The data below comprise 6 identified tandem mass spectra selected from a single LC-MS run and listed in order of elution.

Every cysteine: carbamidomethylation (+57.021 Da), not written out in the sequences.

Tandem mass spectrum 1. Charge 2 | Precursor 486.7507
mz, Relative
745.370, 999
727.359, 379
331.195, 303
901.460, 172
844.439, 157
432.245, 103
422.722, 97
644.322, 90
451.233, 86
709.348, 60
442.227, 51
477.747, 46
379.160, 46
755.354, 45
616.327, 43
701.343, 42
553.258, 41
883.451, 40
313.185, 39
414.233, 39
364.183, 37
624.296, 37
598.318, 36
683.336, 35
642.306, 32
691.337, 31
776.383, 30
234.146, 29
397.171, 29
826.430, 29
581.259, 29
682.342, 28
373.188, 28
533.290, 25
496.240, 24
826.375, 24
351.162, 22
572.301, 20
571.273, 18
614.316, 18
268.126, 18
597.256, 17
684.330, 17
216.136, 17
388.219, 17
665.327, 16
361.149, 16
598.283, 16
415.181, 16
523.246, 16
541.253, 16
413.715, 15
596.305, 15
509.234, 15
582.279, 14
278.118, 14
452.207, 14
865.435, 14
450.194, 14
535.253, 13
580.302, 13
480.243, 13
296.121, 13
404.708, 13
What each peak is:
234.146 y2
331.195 y3
432.245 y4
533.290 y5
616.327 y6
745.370 y7
373.188 y7²⁺
844.439 y8
422.722 y8²⁺
901.460 y9
451.233 y9²⁺
541.253 b6
642.306 b7
216.136 y2-H2O
313.185 y3-H2O
414.233 y4-H2O
598.318 y6-H2O
727.359 y7-H2O
364.183 y7-H2O²⁺
826.430 y8-H2O
413.715 y8-H2O²⁺
883.451 y9-H2O
442.227 y9-H2O²⁺
523.246 b6-H2O
624.296 b7-H2O
614.316 a7
477.747 p-H2O²⁺
415.181 internal ET(-h2o)TT
Candidates, best first:
  AGVET(-h2o)TTPSK - fairly confident, 85%
  AGVETT(-h2o)TPSK - doubtful, 5%

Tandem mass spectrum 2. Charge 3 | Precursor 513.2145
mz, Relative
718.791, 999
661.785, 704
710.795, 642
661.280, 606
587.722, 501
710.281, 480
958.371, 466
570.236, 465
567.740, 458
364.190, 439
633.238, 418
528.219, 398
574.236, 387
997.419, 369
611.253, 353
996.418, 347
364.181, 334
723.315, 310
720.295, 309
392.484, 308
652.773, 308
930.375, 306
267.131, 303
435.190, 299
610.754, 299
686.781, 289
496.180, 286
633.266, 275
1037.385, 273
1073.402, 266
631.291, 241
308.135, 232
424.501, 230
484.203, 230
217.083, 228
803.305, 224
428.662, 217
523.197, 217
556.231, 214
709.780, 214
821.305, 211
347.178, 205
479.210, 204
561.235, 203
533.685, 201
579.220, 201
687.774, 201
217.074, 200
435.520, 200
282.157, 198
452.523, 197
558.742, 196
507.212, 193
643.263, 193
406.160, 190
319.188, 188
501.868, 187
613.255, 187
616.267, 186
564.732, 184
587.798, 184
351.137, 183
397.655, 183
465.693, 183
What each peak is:
267.131 y2
364.190 y3
616.267 y5
996.418 y8
610.754 y10²⁺
661.280 y11²⁺
718.791 y12²⁺
217.083 b2
397.655 b7²⁺
1037.385 b9
587.722 b10²⁺
686.781 b12²⁺
652.773 y11-NH3²⁺
709.780 y12-H2O²⁺
710.281 y12-NH3²⁺
579.220 b10-NH3²⁺
507.212 p-H2O³⁺
496.180 internal HDQD
611.253 y10²⁺ iso1
661.785 y11²⁺ iso1
997.419 y8 iso1
Candidates, best first:
  TDTSHHDQDHPTF - confident, 99%

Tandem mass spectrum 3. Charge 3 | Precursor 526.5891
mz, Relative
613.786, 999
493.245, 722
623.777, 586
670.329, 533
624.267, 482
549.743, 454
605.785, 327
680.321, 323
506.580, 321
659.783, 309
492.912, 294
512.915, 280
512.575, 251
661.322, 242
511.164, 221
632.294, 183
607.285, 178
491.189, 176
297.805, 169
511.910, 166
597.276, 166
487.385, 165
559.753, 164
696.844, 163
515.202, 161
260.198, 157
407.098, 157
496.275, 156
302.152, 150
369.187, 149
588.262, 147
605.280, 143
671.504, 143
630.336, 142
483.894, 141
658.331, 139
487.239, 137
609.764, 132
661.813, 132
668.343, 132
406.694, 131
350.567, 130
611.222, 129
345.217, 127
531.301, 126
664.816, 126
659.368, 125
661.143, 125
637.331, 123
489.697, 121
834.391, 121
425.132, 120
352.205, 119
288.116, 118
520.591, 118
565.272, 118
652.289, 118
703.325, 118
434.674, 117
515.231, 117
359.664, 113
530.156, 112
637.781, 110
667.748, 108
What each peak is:
260.198 y2
531.301 y5
659.368 y6
565.272 y10²⁺
613.786 y11²⁺
670.329 y12²⁺
559.753 b10²⁺
624.267 b11²⁺
659.783 b12²⁺
605.280 y11-NH3²⁺
661.322 y12-H2O²⁺
661.813 y12-NH3²⁺
515.231 b9-H2O²⁺
520.591 p-H2O³⁺
Candidates, best first:
  THLPGFVEQAEALK with a calcium ion in place of two protons (+37.947 Da) (unlocalised) - fairly confident, 90%

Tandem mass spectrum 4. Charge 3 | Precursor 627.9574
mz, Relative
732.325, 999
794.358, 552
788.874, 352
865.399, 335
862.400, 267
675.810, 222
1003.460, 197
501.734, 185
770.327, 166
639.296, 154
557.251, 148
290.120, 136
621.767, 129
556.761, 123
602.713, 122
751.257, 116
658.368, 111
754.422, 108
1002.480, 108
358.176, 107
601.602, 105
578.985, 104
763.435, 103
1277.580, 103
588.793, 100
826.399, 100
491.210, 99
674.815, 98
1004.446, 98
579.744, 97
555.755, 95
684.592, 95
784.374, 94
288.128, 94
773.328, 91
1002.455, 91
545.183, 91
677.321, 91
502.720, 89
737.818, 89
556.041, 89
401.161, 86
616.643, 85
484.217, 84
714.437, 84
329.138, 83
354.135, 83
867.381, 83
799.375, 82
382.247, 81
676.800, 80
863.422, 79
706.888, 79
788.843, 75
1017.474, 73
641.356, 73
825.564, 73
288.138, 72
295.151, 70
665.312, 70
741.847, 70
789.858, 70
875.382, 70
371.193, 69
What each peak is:
794.358 y6
865.399 y7
1002.455 y8
501.734 y8²⁺
1277.580 y10
639.296 y10²⁺
674.815 y11²⁺
862.400 y14²⁺
1017.474 b9
732.325 b13²⁺
788.874 b14²⁺
556.761 y9-H2O²⁺
557.251 y9-NH3²⁺
288.138 b3-H2O
Candidates, best first:
  ASFIDAFQHASCQLMR - confident, 99%

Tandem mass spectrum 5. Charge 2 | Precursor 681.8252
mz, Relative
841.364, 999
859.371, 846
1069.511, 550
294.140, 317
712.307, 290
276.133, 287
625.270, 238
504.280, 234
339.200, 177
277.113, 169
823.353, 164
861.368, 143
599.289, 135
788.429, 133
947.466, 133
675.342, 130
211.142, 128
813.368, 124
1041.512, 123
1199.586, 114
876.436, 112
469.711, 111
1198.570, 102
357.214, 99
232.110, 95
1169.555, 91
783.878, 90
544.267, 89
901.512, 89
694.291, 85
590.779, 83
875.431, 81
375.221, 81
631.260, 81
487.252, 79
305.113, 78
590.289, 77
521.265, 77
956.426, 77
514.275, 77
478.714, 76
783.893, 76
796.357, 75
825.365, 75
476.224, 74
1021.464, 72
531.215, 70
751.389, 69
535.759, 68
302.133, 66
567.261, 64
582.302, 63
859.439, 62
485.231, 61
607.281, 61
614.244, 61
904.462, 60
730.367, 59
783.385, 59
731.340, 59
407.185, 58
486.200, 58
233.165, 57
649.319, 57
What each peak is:
294.140 y2
504.280 y4
875.431 y7
625.270 b5
712.307 b6
859.371 b7
956.426 b8
478.714 b8²⁺
1069.511 b9
599.289 b10²⁺
276.133 y2-H2O
277.113 y2-NH3
487.252 y4-NH3
694.291 b6-H2O
841.364 b7-H2O
469.711 b8-H2O²⁺
590.289 b10-H2O²⁺
590.779 b10-NH3²⁺
1041.512 a9
211.142 internal PL
339.200 internal PLQ
Candidates, best first:
  EVQMHSFPLQF - confident, 99%

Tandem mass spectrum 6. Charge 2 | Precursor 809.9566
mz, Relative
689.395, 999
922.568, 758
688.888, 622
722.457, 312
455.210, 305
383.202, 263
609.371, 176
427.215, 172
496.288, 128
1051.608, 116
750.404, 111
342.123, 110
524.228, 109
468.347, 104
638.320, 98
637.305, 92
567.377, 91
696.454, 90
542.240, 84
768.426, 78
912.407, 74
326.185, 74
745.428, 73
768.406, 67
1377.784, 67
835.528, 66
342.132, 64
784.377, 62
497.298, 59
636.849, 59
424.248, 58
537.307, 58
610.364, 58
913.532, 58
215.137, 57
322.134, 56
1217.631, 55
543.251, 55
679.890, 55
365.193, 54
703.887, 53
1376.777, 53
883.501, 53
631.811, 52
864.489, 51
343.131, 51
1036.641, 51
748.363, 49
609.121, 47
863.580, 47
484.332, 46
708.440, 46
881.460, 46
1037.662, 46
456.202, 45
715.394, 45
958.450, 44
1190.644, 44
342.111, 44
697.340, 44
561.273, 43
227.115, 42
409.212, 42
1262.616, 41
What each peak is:
227.115 y2
326.185 y3
383.202 y4
496.288 y5
609.371 y6
722.457 y7
835.528 y8
922.568 y9
1376.777 y13
688.888 y13²⁺
745.428 y14²⁺
455.210 b4
697.340 b6
784.377 b7
365.193 y4-H2O
679.890 y13-H2O²⁺
215.137 a2
427.215 a4
342.132 internal PDE
689.395 y13²⁺ iso1
1377.784 y13 iso1
Candidates, best first:
  EIPDEISILLLGVAH - confident, 99%

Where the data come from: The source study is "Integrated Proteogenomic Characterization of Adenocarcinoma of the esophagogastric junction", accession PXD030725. Origin (species): Homo sapiens. The proteins underwent trypsin digestion. These spectra were measured on autoflex.